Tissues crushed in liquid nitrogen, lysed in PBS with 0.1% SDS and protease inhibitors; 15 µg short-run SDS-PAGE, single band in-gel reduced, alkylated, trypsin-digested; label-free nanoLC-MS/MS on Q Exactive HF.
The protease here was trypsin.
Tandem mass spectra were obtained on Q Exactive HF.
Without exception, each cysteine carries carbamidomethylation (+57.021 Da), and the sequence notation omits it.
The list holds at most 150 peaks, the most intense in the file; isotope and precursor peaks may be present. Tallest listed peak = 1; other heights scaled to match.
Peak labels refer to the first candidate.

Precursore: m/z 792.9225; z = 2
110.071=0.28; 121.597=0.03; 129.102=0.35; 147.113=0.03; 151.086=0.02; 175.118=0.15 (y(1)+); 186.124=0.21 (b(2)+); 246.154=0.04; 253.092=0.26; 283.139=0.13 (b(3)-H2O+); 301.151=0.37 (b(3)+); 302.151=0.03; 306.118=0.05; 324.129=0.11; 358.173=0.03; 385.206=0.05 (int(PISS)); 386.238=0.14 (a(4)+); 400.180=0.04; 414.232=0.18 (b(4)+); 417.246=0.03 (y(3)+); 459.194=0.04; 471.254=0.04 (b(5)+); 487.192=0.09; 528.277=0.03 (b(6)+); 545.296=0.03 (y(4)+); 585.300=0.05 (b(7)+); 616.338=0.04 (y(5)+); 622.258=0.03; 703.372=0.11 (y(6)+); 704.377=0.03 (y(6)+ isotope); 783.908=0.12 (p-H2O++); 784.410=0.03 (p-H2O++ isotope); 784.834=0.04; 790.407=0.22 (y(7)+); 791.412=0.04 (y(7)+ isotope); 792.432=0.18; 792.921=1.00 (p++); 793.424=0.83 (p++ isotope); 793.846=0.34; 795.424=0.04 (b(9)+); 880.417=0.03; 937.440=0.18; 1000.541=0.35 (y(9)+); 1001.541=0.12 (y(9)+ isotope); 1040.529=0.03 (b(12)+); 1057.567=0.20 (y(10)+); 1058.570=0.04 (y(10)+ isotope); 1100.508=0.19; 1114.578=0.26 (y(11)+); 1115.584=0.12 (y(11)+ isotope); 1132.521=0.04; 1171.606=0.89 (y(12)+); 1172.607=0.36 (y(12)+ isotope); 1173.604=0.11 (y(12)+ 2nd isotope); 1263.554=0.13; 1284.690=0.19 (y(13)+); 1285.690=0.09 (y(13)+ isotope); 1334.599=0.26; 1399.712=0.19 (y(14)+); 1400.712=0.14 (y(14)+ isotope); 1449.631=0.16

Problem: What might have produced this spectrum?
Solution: GKDIGGGPISSAQLER
Match probability: 99%
Likely co-fragmented peptide: HDAYYGQETFEAR, charge 2, m/z 793.85; its peaks: 246.15 is y(2)+, 253.09 is b(2)+, 324.13 is b(3)+, 487.19 is b(4)+, 880.42 is y(7)+, 937.44 is y(8)+, 1263.55 is y(10)+, 1334.60 is y(11)+, 1449.63 is y(12)+